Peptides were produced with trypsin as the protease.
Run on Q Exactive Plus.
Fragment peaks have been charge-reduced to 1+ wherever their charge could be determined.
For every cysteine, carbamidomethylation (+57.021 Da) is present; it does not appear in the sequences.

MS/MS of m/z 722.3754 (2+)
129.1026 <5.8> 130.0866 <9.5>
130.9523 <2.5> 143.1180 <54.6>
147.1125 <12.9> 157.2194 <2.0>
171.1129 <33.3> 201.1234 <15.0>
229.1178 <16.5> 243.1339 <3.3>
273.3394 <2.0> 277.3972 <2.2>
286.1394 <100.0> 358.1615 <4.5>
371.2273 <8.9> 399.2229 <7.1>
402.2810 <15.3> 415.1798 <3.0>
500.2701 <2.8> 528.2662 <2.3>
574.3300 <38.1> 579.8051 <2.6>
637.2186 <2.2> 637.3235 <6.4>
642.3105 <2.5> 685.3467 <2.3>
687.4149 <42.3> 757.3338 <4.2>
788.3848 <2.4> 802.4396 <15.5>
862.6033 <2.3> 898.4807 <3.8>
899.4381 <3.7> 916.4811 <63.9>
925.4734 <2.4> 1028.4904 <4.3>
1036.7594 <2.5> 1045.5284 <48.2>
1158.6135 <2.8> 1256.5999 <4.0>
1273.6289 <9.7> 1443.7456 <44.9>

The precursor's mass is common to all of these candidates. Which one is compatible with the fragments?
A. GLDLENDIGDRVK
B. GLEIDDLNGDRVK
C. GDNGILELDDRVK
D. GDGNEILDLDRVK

A
Matched fragment ions of the b and y series: 17 for A, 8 for B, 2 for C and 2 for D.

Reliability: 99%
Peaks accounted for: y1-H2O 129.10; y1-NH3 130.09; a2 143.12; y1 147.11; b2 171.11; int. LD-CO 201.12; int. LD 229.12; int. LE 243.13; b3 286.14; int. DLE 358.16; a4 371.23; b4 399.22; y3 402.28; a5 500.27; b5 528.27; y5 574.33; y10^2+ 579.81; y11^2+ 637.32; b6 642.31; y12-NH3^2+ 685.35; y6 687.41; b7 757.33; y7 802.44; y8-H2O 898.48; y8 916.48; y9-NH3 1028.49; y9 1045.53; y10 1158.61; y11-NH3 1256.60; y11 1273.63; prec 1443.75